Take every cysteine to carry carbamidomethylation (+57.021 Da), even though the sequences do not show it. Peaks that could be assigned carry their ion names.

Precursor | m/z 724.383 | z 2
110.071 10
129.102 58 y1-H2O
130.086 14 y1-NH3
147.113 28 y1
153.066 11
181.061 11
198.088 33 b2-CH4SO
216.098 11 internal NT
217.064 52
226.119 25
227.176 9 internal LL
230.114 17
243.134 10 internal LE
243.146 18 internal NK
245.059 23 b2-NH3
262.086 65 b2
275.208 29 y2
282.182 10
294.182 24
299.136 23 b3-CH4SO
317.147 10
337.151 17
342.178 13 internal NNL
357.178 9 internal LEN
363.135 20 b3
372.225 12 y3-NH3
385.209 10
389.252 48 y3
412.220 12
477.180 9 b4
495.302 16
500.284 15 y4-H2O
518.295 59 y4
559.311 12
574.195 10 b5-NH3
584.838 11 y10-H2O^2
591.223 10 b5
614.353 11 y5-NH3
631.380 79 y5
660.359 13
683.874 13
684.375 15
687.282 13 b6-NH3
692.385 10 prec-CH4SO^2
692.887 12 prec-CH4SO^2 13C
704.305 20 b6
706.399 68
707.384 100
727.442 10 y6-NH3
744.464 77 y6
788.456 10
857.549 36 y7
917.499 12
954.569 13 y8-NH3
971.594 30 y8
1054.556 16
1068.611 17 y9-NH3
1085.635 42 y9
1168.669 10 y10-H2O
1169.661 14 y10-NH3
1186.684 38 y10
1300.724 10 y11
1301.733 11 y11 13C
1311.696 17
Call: M(+15.99)NTNNLLLENKK (confident)
Modifications: oxidation on M1
Calculated mass: 1446.7501 Da
Matched intensity: 66%
Bonds covered: 11 of 11
Precursor neutral mass: 1446.751 Da

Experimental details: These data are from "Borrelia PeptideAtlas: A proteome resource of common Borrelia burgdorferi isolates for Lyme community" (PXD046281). The sample material stems from Borreliella burgdorferi. The sample: run type: fraction series; strain: B31-5A4; extract: total proteome, high pH reversed-phase fractionation; fraction: fraction 2.